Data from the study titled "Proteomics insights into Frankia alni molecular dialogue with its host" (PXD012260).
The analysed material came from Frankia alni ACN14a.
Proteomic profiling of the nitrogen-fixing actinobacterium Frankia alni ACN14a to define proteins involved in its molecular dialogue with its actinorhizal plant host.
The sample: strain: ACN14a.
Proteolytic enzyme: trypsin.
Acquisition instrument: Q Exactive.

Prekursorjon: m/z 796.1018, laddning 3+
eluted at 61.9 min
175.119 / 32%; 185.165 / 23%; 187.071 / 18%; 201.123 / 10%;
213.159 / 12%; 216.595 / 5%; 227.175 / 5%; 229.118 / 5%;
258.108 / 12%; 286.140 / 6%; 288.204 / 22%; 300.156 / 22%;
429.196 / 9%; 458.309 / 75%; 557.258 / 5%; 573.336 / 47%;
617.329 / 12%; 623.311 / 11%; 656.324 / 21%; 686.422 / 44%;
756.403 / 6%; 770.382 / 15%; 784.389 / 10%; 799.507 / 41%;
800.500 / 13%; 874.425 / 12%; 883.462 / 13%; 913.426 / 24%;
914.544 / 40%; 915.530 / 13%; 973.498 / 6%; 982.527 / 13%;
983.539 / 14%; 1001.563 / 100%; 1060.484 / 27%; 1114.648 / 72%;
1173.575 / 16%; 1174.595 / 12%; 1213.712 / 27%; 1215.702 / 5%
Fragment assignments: [(175.119, "y(1)"), (288.204, "y(2)"), (458.309, "y(4)"), (573.336, "y(5)"), (686.422, "y(6)"), (799.507, "y(7)"), (914.544, "y(8)"), (1001.563, "y(9)"), (1114.648, "y(10)"), (1213.712, "y(11)"), (915.530, "y(17)^2+"), (187.071, "b(2)"), (300.156, "b(3)"), (429.196, "b(4)"), (557.258, "b(5)"), (656.324, "b(6)"), (784.389, "b(8)"), (913.426, "b(9)"), (1060.484, "b(10)"), (1173.575, "b(11)"), (983.539, "y(9)-H2O"), (185.165, "internal-LV-CO"), (201.123, "internal-LS"), (213.159, "internal-LV"), (227.175, "internal-LL"), (229.118, "internal-DL"), (258.108, "internal-EQ"), (286.140, "internal-LDG")]
Top candidate: DAIEQVGAEFLVLSDLLDGLLR, probability 99%
PTMs: none; Calculated mass: 2385.2791 Da; Share of listed intensity explained: 86%; Backbone bonds with an ion: 18 of 21; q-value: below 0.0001; Protein match: Uncharacterized protein (FRAAL2323, Q0RNB7); Residues whose order the peaks leave open: D1-A2, G7-A8, G19-L20